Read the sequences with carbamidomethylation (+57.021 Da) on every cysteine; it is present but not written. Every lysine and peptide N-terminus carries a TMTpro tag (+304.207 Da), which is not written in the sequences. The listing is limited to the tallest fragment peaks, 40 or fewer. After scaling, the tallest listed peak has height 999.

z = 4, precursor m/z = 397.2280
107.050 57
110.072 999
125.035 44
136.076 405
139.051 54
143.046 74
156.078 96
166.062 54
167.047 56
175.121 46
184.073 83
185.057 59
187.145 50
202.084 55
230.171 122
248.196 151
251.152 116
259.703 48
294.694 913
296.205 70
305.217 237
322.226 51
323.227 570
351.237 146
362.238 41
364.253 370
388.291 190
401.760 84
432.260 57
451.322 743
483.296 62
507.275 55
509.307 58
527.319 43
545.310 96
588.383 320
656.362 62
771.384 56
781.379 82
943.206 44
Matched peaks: 110.07 Imm-H | 136.08 Imm-Y | 251.15 internal LH | 294.69 y2++ | 305.22 whole tag | 351.24 y3++ | 401.76 y4++ | 451.32 y1 | 483.30 y5++ | 588.38 y2
Putative peptide: NDSYTLHK (confidence 99%)
Theoretical neutral mass: 1584.8757 Da
Precursor error: +4.5 ppm
Intensity explained: 58%
Cleavages seen: 5 of 7
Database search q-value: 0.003
Source protein: 26S proteasome regulatory subunit 8 (Psmc5, P62196)
Residues: 118-125
Species: Mus musculus
Measured neutral mass: 1584.883 Da
Order not fixed by the main ion series: N1-S3

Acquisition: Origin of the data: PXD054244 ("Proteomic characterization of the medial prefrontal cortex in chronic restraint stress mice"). Sampled organism(s): Mus musculus. Sample conditions: material: medial prefrontal cortex. Proteins were proteolysed with trypsin. Mass spectrometer: Orbitrap Fusion Lumos.